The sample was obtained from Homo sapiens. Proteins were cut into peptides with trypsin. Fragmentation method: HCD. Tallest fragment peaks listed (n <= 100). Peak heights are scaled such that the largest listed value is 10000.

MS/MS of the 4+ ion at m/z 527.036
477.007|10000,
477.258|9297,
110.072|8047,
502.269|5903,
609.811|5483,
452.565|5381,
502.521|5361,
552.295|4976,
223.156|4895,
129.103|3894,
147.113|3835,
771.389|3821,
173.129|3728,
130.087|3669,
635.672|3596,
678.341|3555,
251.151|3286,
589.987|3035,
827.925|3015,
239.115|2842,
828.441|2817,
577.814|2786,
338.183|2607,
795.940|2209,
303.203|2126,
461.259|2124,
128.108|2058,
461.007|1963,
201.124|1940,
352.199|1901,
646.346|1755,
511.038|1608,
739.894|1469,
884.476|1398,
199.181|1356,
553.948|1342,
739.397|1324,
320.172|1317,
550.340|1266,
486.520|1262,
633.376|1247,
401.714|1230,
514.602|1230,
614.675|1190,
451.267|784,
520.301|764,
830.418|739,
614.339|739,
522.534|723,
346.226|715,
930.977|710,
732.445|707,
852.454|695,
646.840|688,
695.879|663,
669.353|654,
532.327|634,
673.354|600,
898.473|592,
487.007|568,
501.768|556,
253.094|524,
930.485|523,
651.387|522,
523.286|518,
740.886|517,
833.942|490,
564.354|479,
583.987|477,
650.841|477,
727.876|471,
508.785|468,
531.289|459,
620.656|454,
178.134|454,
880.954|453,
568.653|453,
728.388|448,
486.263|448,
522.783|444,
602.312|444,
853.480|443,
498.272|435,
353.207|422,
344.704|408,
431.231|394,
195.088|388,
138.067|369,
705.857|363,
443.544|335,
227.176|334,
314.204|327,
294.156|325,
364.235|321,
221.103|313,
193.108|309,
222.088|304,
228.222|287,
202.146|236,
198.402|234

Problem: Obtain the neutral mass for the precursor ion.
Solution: The value is 2104.115 Da, the product of (m/z − 1.00728) and 4.

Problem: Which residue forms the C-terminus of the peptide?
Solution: That is lysine (K).

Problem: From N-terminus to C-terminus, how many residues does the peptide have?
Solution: Its length is 19 residues.

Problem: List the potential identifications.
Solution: VTHILSVHDSARPM[Oxidation]LEGVK
Chance of being right: 0.99

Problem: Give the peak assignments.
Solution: 477.007 [y17++++], 477.258 [y17++++ 13C], 110.072 [imm(H)], 502.269 [y18++++], 609.811 [y11++], 452.565 [y12+++], 502.521 [y18++++ 13C], 552.295 [y10++], 223.156 [internal-HI-CO], 129.103 [y1-H2O], 147.113 [y1], 771.389 [y14++], 173.129 [a2], 130.087 [y1-NH3], 635.672 [y17+++], 678.341 [y12++], 251.151 [internal-HI], 589.987 [y16+++], 827.925 [y15++], 239.115 [internal-TH], 828.441 [b15-H2O++], 577.814 [y11-CH4SO++], 338.183 [b3], 795.940 [y15-CH4SO++], 303.203 [y3], 201.124 [b2], 352.199 [internal-THI], 646.346 [y12-CH4SO++], 511.038 [precursor-CH4SO++++], 739.894 [y14-CH4SO++ 13C], 884.476 [y16++], 199.181 [internal-IL-CO], 739.397 [y14-CH4SO++], 320.172 [b3-H2O], 633.376 [b6-H2O], 514.602 [y14+++], 451.267 [b4], 520.301 [y10-CH4SO++], 522.534 [precursor-H2O++++], 732.445 [b7-H2O], 695.879 [y13-CH4SO++], 669.353 [y18+++], 501.768 [b9++], 253.094 [internal-HD], 930.485 [b17++], 651.387 [b6], 564.354 [b5], 727.876 [y13++], 508.785 [y9++], 620.656 [b17+++], 522.783 [precursor-NH3++++], 227.176 [internal-IL], 364.235 [internal-HIL], 221.103 [internal-TH-H2O]